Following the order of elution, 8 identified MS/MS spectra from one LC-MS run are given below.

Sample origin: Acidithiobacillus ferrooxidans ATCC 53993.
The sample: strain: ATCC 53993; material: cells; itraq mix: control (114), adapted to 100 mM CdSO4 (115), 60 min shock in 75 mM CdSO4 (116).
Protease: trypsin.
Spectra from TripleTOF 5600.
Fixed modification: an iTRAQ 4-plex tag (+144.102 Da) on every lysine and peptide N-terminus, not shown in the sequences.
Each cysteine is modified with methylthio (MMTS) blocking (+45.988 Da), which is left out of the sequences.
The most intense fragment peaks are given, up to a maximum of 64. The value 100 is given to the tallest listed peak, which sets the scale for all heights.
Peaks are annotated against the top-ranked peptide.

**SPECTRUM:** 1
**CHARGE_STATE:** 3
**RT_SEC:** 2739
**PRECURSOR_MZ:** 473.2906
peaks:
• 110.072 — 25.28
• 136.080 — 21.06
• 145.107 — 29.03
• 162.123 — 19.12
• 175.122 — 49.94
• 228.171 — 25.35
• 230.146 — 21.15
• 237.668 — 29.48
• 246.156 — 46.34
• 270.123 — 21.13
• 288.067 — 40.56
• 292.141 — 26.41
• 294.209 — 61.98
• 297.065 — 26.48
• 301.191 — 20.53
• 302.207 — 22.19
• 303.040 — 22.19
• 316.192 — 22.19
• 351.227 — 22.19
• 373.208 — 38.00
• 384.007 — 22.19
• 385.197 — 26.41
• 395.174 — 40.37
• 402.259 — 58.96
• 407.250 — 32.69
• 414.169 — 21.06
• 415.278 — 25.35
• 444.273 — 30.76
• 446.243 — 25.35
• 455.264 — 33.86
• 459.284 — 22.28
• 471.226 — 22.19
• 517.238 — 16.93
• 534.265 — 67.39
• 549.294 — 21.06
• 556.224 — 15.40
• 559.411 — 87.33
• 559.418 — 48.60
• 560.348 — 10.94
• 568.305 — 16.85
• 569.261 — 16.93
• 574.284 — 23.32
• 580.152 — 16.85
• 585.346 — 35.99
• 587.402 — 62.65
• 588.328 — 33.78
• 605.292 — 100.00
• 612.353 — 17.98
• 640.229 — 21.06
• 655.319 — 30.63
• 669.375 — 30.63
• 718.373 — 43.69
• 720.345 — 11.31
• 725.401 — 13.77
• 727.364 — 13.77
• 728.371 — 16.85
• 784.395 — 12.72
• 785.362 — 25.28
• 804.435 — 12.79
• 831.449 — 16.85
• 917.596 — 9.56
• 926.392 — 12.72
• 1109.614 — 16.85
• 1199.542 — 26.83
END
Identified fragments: 605.29 is y7, 534.27 is y6, 587.40 is b3, 294.21 is b3++, 175.12 is y1, 559.42 is a3, 718.37 is y8, 237.67 is b2++, 517.24 is y6-NH3
Call: KGIILAGGSGTR - very high

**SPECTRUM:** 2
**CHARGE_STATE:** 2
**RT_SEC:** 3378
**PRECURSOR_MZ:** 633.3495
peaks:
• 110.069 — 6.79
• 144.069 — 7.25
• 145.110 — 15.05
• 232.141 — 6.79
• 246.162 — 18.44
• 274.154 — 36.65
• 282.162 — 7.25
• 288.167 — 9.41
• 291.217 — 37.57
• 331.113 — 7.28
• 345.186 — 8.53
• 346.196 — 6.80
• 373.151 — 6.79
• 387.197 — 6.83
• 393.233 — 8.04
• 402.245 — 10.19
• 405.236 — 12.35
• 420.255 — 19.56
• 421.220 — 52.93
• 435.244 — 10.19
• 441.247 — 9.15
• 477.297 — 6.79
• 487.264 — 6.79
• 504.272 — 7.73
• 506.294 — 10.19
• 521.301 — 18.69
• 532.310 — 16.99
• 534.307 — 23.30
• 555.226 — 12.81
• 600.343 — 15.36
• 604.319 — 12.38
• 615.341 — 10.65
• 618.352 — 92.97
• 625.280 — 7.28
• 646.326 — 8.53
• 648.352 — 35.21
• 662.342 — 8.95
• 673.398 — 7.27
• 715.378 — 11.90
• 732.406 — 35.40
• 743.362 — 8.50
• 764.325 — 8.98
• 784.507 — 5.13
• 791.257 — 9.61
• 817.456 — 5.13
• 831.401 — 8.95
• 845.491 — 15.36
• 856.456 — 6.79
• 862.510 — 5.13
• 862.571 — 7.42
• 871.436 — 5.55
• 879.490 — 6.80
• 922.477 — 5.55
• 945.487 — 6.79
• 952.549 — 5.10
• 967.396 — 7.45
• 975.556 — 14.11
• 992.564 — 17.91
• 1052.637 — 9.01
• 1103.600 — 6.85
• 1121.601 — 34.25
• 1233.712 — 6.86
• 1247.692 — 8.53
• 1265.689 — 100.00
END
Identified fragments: 421.22 is b2, 291.22 is y1, 274.15 is b1, 732.41 is y5, 648.35 is b4, 534.31 is b3, 420.26 is y2, 521.30 is y3, 246.16 is a1, 992.56 is y7, 600.34 is y4-H2O, 845.49 is y6, 145.11 is whole tag, 715.38 is y5-NH3, 402.25 is y2-H2O, 393.23 is a2
Call: EFINPTEK - very high

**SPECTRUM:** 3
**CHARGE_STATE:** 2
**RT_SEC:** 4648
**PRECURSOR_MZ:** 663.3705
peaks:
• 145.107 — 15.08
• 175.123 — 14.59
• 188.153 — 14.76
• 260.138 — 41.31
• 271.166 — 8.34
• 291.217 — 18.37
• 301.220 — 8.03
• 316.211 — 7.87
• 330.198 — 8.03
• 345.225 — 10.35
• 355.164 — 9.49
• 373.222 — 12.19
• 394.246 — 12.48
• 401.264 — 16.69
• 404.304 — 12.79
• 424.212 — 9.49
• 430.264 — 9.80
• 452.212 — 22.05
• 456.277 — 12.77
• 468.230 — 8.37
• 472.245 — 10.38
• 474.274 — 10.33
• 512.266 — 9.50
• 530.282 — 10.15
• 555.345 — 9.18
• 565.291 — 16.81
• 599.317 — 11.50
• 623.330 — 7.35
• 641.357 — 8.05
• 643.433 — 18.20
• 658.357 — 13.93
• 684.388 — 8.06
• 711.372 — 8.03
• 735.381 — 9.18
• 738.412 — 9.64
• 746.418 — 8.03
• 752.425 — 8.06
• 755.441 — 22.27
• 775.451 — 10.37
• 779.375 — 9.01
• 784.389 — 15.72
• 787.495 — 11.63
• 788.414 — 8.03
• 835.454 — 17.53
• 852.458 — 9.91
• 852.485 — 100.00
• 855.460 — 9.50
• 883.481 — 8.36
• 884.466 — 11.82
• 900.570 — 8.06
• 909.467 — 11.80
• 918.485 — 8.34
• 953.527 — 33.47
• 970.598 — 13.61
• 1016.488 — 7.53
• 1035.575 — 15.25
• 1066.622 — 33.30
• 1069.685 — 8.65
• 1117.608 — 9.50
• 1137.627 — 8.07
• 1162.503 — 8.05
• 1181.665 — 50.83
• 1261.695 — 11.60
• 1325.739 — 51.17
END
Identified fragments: 852.49 is y7, 260.14 is b1, 953.53 is y8, 1066.62 is y9, 755.44 is y6, 452.21 is int PPQE, 835.45 is y7-NH3, 373.22 is b2, 345.23 is a2, 474.27 is b3, 738.41 is y6-NH3, 355.16 is int PQE, 641.36 is y5-NH3
Call: DITPPQEIIR - high

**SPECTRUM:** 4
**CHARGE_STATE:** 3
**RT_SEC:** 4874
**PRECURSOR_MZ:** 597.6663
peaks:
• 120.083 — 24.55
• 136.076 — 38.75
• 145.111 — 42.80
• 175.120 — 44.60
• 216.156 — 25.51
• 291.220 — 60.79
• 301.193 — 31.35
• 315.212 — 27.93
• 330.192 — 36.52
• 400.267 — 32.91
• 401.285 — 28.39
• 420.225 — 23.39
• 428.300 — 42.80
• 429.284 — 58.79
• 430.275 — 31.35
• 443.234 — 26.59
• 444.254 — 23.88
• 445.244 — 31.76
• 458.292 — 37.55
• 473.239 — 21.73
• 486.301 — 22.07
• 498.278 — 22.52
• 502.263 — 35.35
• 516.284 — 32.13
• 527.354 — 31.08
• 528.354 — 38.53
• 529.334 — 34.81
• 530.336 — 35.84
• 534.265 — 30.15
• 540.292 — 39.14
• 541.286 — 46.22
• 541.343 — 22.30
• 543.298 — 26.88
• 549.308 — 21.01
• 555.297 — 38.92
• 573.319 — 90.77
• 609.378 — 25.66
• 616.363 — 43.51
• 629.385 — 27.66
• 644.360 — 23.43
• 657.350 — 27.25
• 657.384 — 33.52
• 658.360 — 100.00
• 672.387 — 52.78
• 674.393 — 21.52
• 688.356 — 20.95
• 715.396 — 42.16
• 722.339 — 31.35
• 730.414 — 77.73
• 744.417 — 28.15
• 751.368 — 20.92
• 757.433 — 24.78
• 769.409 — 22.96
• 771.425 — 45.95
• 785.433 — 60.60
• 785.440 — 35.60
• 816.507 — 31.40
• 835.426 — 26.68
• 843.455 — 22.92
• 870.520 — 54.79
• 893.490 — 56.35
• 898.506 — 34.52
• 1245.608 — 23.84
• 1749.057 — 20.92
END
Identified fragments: 658.36 is b10-H2O++, 730.41 is y7, 893.49 is y8, 175.12 is y1, 145.11 is whole tag, 136.08 is imm(Y), 785.44 is b5, 898.51 is b6, 657.38 is b4, 401.29 is y3, 629.39 is a4
Call: RVQEQLYNSAGLLR - high

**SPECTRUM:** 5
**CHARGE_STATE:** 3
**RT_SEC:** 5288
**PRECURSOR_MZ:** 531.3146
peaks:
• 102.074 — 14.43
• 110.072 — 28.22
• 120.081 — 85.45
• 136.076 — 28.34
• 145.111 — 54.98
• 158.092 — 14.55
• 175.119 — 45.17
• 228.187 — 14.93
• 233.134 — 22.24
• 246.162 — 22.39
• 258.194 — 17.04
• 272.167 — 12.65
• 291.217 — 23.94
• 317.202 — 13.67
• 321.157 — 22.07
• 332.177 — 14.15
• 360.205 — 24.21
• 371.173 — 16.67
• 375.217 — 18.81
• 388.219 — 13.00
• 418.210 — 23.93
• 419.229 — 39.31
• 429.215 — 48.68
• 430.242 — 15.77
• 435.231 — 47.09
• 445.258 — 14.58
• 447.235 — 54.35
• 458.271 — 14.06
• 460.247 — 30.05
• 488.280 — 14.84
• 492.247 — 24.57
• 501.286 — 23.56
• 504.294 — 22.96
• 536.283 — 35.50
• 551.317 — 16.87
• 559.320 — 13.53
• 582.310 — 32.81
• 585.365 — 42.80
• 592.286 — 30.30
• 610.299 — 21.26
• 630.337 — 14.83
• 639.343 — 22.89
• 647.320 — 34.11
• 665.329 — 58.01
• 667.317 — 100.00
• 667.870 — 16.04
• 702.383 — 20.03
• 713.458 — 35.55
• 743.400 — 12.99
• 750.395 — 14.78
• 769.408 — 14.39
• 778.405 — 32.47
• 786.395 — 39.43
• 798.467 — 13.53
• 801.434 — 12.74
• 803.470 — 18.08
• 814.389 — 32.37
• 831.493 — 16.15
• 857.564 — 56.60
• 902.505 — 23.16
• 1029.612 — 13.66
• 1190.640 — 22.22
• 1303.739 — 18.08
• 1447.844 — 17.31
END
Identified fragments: 120.08 is imm(F), 857.56 is y6, 175.12 is y1, 585.37 is y5, 504.29 is b7++, 258.19 is b1, 667.87 is y11++, 158.09 is y1-NH3, 1029.61 is y8
Call: IGTFGDKPLSLR - high

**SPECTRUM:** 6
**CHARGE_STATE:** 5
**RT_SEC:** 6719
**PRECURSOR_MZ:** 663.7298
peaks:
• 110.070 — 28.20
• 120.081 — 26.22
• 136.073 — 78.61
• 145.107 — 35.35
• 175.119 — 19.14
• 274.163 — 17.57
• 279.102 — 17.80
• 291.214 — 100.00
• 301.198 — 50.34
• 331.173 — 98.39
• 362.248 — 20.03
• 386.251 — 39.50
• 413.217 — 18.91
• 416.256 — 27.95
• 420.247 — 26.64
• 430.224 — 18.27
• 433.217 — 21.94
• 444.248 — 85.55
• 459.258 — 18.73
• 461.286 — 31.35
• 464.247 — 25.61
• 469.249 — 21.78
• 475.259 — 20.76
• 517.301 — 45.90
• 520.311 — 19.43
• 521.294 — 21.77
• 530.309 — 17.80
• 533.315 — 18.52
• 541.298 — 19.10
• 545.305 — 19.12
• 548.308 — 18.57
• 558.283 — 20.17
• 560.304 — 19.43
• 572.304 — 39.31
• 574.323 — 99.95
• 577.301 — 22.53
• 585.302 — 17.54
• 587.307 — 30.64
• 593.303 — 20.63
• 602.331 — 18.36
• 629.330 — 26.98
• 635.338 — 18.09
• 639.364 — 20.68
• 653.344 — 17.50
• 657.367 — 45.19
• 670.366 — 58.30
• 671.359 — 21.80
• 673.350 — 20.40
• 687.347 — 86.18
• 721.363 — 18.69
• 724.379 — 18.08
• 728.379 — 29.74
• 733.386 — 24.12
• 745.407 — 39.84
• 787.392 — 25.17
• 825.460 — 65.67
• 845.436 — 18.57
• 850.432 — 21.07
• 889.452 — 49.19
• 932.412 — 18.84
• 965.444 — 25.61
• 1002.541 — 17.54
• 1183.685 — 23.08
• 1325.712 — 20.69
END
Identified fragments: 291.21 is y1, 574.32 is y4, 331.17 is b2, 687.35 is b5, 136.07 is imm(Y), 825.46 is y7-CH4SO, 889.45 is y7, 517.30 is y3, 657.37 is y5-CH4SO, 416.26 is a3, 120.08 is imm(F), 965.44 is b7, 721.36 is y5, 533.32 is int PKY, 1002.54 is y8
Call: ADIQDYDSTPKYETFSYLPAM[Oxidation]GPEK - high

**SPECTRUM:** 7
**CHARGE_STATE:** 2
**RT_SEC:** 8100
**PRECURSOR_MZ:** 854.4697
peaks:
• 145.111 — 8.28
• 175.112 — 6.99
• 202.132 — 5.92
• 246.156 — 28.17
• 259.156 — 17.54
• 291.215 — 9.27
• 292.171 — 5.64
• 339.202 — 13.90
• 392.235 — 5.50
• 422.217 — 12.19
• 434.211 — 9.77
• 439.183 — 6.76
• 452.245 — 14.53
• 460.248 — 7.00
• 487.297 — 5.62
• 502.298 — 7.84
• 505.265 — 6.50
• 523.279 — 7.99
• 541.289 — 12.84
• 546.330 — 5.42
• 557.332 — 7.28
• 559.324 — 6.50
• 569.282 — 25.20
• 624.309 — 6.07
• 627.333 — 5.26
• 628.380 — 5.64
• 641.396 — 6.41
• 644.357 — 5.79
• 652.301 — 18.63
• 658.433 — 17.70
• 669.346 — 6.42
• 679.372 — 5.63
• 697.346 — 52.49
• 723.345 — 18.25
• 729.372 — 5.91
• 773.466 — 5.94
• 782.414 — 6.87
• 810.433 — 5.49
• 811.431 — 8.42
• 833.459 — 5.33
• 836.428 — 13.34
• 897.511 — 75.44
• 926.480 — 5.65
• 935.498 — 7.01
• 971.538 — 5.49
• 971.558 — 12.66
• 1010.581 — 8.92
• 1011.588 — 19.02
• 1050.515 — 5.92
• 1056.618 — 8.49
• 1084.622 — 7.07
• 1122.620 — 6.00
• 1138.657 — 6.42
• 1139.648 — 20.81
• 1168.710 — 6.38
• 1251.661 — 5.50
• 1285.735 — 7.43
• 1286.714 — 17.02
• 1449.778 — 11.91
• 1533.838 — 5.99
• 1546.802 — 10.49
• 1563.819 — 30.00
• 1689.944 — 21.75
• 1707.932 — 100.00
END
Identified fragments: 652.30 is b5, 723.35 is b6, 658.43 is y5, 836.43 is b7, 434.21 is b3-H2O, 145.11 is whole tag, 935.50 is b8, 624.31 is a5, 1533.84 is b13, 773.47 is y6, 202.13 is b1, 1050.52 is b9
Call: GYSAEAIVDTILRR - high
Probably mixed in: NYFQIPLQVVDAR, charge 2, m/z 853.97; its peaks: 246.16 is y2, 422.22 is b2, 559.32 is y5, 569.28 is b3, 697.35 is b4, 810.43 is b5, 897.51 is y8, 1138.66 is y10, 1285.74 is y11

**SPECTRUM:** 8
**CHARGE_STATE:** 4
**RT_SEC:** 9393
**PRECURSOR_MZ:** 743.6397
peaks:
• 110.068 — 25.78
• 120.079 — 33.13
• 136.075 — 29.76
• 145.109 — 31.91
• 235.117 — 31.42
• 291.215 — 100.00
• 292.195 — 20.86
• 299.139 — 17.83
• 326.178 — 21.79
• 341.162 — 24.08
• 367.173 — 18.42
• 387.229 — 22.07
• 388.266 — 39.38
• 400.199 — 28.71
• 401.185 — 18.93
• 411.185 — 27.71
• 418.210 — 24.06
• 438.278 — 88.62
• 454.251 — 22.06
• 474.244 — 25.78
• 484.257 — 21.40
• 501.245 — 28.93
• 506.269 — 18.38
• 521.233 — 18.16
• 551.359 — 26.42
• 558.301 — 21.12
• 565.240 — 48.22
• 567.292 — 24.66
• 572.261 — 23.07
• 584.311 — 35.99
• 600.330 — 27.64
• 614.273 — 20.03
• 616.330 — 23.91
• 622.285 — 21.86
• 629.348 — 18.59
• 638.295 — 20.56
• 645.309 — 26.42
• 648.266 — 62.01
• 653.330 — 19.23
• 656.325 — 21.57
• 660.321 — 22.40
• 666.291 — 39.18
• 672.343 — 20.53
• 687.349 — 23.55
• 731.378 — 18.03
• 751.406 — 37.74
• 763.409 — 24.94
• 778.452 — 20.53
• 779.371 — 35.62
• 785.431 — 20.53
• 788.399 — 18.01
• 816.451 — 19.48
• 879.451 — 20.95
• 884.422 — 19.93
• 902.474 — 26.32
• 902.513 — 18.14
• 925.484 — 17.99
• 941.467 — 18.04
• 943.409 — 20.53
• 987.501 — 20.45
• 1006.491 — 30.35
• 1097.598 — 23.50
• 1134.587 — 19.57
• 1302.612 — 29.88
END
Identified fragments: 291.22 is y1, 438.28 is y2, 648.27 is b5-H2O, 565.24 is b4, 666.29 is b5, 779.37 is b6, 120.08 is imm(F), 145.11 is whole tag, 1006.49 is b9, 501.25 is b4-CH4SO, 400.20 is b3-H2O, 411.19 is int PSPE, 551.36 is y3, 418.21 is b3, 638.30 is a5
Call: DGTM[Oxidation]TLVGAPAEPHPSPEVFNLIFK - high